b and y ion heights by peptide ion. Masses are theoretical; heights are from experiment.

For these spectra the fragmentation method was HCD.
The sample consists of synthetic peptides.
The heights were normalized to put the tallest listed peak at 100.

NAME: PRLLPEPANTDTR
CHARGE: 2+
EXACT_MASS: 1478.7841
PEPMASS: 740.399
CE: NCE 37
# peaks
175.12 = 17 "y1"; 254.16 = 12 "b2"; 276.17 = 100 "y2"; 367.25 = 3 "b3"; 480.33 = 7 "b4"
706.42 = 17 "b6"; 774.37 = 17 "y7"; 874.51 = 3 "b8"; 988.56 = 4 "b9"; 1000.47 = 22 "y9"
1113.55 = 5 "y10"; 1204.63 = 36 "b11"; 1226.64 = 8 "y11"

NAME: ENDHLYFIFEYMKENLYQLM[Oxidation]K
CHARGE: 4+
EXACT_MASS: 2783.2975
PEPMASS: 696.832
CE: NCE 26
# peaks
147.11 = 21 "y1"; 294.15 = 22 "y2"; 407.23 = 10 "y3"; 535.29 = 15 "y4"; 591.81 = 12 "y9(2+)"
609.26 = 11 "b5"; 657.33 = 18 "y10(2+)"; 698.35 = 20 "y5"; 738.86 = 59 "y11(2+)"; 772.33 = 38 "b6"
803.39 = 73 "y12(2+)"; 876.92 = 100 "y13(2+)"; 919.39 = 93 "b7"; 987.44 = 13 "b15(2+)"; 1032.48 = 44 "b8"
1054.52 = 16 "y8"; 1179.55 = 11 "b9"

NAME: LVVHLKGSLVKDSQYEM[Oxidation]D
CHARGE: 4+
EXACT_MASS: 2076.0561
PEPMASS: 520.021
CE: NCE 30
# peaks
134.04 = 100 "y1"; 213.16 = 67 "b2"; 281.08 = 36 "y2"; 312.23 = 5 "b3"; 345.74 = 3 "b6(2+)"
410.12 = 3 "y3"; 417.76 = 6 "b8(2+)"; 449.29 = 13 "b4"; 459.61 = 5 "b13(3+)"; 474.31 = 8 "b9(2+)"
502.30 = 21 "b14(3+)"; 523.84 = 10 "b10(2+)"; 556.65 = 25 "b15(3+)"; 562.37 = 8 "b5"; 573.19 = 2 "y4"
589.29 = 6 "y15(3+)"; 599.67 = 14 "b16(3+)"; 645.40 = 5 "b12(2+)"; 648.68 = 5 "b17(3+)"; 688.92 = 5 "b13(2+)"
690.47 = 3 "b6"; 752.95 = 25 "b14(2+)"; 899.00 = 8 "b16(2+)"; 947.60 = 3 "b9"; 1046.67 = 6 "b10"

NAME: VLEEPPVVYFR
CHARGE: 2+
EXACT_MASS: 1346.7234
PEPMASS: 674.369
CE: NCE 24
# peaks
175.12 = 1 "y1"; 213.16 = 43 "b2"; 322.19 = 3 "y2"; 342.20 = 21 "b3"; 390.72 = 3 "y6(2+)"
439.25 = 100 "y7(2+)"; 471.24 = 23 "b4"; 485.25 = 10 "y3"; 503.77 = 2 "y8(2+)"; 568.30 = 5 "b5"
584.32 = 6 "y4"; 624.83 = 4 "y10(2+)"; 665.35 = 1 "b6"; 764.42 = 1 "b7"; 780.44 = 12 "y6"
863.49 = 2 "b8"; 877.49 = 87 "y7"; 1006.54 = 18 "y8"; 1135.58 = 30 "y9"; 1248.66 = 1 "y10"

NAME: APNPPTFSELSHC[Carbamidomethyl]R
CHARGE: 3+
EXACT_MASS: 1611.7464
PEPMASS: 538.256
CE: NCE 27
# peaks
169.10 = 9 "b2"; 175.12 = 2 "y1"; 236.61 = 2 "y3(2+)"; 280.12 = 2 "y4(2+)"; 283.14 = 5 "b3"
335.15 = 2 "y2"; 336.67 = 3 "y5(2+)"; 380.19 = 1 "b4"; 444.70 = 3 "y7(2+)"; 472.21 = 4 "y3"
518.24 = 2 "y8(2+)"; 559.24 = 8 "y4"; 568.76 = 3 "y9(2+)"; 617.29 = 24 "y10(2+)"; 665.81 = 100 "y11(2+)"
672.32 = 3 "y5"; 722.84 = 15 "y12(2+)"; 725.36 = 2 "b7"; 801.37 = 1 "y6"; 888.40 = 4 "y7"
941.44 = 2 "b9"; 1233.57 = 3 "y10"

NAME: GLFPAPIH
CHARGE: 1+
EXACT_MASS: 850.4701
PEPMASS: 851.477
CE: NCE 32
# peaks
156.08 = 68 "y1"; 171.11 = 4 "b2"; 269.16 = 7 "y2"; 318.18 = 11 "b3"; 366.21 = 100 "y3"
415.23 = 9 "b4"; 437.25 = 11 "y4"; 486.27 = 3 "b5"; 534.30 = 48 "y5"; 583.32 = 3 "b6"
681.37 = 12 "y6"; 696.41 = 6 "b7"

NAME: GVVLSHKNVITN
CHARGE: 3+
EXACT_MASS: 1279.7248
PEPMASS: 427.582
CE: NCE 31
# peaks
133.06 = 94 "y1"; 157.10 = 52 "b2"; 234.11 = 100 "y2"; 256.17 = 19 "b3"; 347.19 = 4 "y3"
369.25 = 1 "b4"; 413.23 = 13 "y7(2+)"; 418.24 = 6 "b8(2+)"; 456.75 = 30 "y8(2+)"; 467.78 = 5 "b9(2+)"
513.29 = 19 "y9(2+)"; 562.82 = 36 "y10(2+)"; 593.34 = 2 "b6"; 688.40 = 8 "y6"; 721.44 = 3 "b7"
825.46 = 6 "y7"; 835.48 = 2 "b8"; 912.49 = 15 "y8"; 934.55 = 2 "b9"

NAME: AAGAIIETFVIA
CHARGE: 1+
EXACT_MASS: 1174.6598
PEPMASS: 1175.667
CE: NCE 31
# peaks
200.10 = 16 "b3"; 271.14 = 69 "b4"; 384.22 = 100 "b5"; 497.31 = 33 "b6"; 626.35 = 22 "b7"
727.40 = 29 "b8"; 874.47 = 24 "b9"; 973.54 = 13 "b10"

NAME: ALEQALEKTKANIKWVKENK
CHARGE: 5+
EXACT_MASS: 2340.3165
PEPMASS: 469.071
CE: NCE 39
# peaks
131.08 = 6 "y2(2+)"; 147.11 = 100 "y1"; 185.13 = 99 "b2"; 261.16 = 91 "y2"; 309.18 = 6 "y5(2+)"
314.17 = 13 "b3"; 390.20 = 55 "y3"; 402.22 = 12 "y6(2+)"; 442.23 = 6 "b4"; 453.27 = 4 "y11(3+)"
466.27 = 13 "y7(2+)"; 518.29 = 88 "y4"; 522.81 = 6 "y8(2+)"; 529.65 = 4 "y13(3+)"; 572.66 = 10 "y14(3+)"
579.84 = 6 "y9(2+)"; 592.34 = 3 "b11(2+)"; 610.36 = 10 "y15(3+)"; 615.35 = 17 "y10(2+)"; 617.36 = 59 "y5"
634.04 = 7 "y16(3+)"; 679.40 = 10 "y11(2+)"; 729.92 = 22 "y12(2+)"; 793.97 = 9 "y13(2+)"; 803.44 = 70 "y6"
858.49 = 10 "y14(2+)"; 931.54 = 22 "y7"; 1229.70 = 9 "y10"

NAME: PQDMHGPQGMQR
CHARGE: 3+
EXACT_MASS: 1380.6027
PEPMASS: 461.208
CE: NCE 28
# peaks
175.12 = 25 "y1"; 226.12 = 35 "b2"; 303.18 = 9 "y2"; 305.13 = 36 "b5(2+)"; 333.64 = 31 "b6(2+)"
341.15 = 29 "b3"; 358.68 = 63 "y6(2+)"; 382.16 = 4 "b7(2+)"; 387.19 = 40 "y7(2+)"; 434.22 = 13 "y3"
446.19 = 12 "b8(2+)"; 455.72 = 56 "y8(2+)"; 472.19 = 17 "b4"; 474.70 = 3 "b9(2+)"; 491.24 = 77 "y4"
521.24 = 41 "y9(2+)"; 578.75 = 84 "y10(2+)"; 609.24 = 29 "b5"; 619.30 = 37 "y5"; 642.78 = 91 "y11(2+)"
666.27 = 19 "b6"; 716.35 = 56 "y6"; 773.37 = 100 "y7"; 910.43 = 15 "y8"

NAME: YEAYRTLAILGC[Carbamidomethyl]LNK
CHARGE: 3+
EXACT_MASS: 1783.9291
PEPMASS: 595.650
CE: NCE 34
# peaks
147.11 = 19 "y1"; 261.16 = 43 "y2"; 293.11 = 37 "b2"; 342.16 = 2 "b5(2+)"; 352.69 = 6 "y6(2+)"
364.15 = 4 "b3"; 374.24 = 16 "y3"; 392.68 = 6 "b6(2+)"; 449.23 = 4 "b7(2+)"; 484.75 = 4 "b8(2+)"
534.27 = 15 "y4"; 541.29 = 1 "b9(2+)"; 591.29 = 89 "y5"; 629.87 = 2 "y11(2+)"; 683.31 = 5 "b5"
704.38 = 67 "y6"; 711.40 = 16 "y12(2+)"; 746.92 = 100 "y13(2+)"; 784.36 = 11 "b6"; 811.44 = 39 "y14(2+)"
817.46 = 18 "y7"; 888.50 = 14 "y8"; 897.45 = 13 "b7"; 968.48 = 70 "b8"; 1001.58 = 2 "y9"
1081.57 = 32 "b9"; 1102.63 = 2 "y10"; 1194.65 = 2 "b10"; 1251.67 = 1 "b11"

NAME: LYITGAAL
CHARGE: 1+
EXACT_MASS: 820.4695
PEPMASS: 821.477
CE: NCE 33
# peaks
203.14 = 19 "y2"; 274.18 = 5 "y3"; 277.15 = 100 "b2"; 331.20 = 3 "y4"; 390.24 = 18 "b3"
432.25 = 20 "y5"; 491.29 = 16 "b4"; 545.33 = 7 "y6"; 548.31 = 6 "b5"; 619.34 = 17 "b6"
690.38 = 7 "b7"

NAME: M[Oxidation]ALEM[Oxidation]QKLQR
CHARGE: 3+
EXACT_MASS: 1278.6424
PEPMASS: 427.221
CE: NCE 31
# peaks
175.12 = 27 "y1"; 208.63 = 2 "y3(2+)"; 219.08 = 18 "b2"; 272.68 = 7 "y4(2+)"; 303.18 = 48 "y2"
332.16 = 10 "b3"; 336.71 = 7 "y5(2+)"; 410.23 = 42 "y6(2+)"; 416.26 = 100 "y3"; 461.21 = 3 "b4"
474.75 = 80 "y7(2+)"; 531.29 = 88 "y8(2+)"; 544.36 = 40 "y4"; 566.81 = 40 "y9(2+)"; 672.42 = 23 "y5"
819.45 = 12 "y6"; 948.49 = 5 "y7"